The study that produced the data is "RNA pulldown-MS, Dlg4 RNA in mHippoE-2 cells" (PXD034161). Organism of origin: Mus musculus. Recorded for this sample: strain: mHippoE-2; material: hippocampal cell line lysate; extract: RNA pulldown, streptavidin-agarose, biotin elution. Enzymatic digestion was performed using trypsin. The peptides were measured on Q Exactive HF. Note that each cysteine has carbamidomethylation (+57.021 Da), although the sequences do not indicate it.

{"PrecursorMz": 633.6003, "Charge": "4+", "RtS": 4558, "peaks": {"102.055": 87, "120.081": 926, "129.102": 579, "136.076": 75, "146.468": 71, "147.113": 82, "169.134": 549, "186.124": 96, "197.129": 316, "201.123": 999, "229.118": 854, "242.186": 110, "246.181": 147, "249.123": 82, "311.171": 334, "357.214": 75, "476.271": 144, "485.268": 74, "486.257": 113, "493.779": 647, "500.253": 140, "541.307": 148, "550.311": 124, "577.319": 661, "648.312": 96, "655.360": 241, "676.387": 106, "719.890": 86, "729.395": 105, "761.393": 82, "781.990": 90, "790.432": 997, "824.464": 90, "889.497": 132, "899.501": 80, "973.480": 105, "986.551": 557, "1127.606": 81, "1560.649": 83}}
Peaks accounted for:
| m/z | ion |
|---|---|
| 147.113 | y1 |
| 246.181 | y2 |
| 476.271 | y4 |
| 577.319 | y5 |
| 676.387 | y6 |
| 790.432 | y7 |
| 889.497 | y8 |
| 986.551 | y9 |
| 493.779 | y9^2 |
| 229.118 | b2 |
| 486.257 | b5 |
| 1127.606 | b11 |
| 129.102 | y1-H2O |
| 357.214 | y3-H2O |
| 485.268 | y9-NH3^2 |
| 655.360 | b13-H2O^2 |
| 729.395 | b14-NH3^2 |
| 201.123 | a2 |
| 169.134 | int(PV-CO) |
| 197.129 | int(PV) |
| 242.186 | int(LK) |
| 249.123 | int(TF) |
| 311.171 | int(PVN) |
| 500.253 | int(PGM(ox)VV) |
| 102.055 | imm E |
| 120.081 | imm F |
Rank 1: VETGVLKPGM(ox)VVTFAPVNVTTEVK (prob. 90%)
Modifications: oxidation on M10
Formula: C114H191N27O35S
Theoretical neutral mass: 2530.3717 Da
Error: +0.2 ppm
Explained intensity: 88%
Bonds covered: 11 of 23
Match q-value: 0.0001
Taxon: Mus musculus
Order not fixed by the main ion series: V1-E2, T3-V5, L6-V11, V12-A15, T21-E22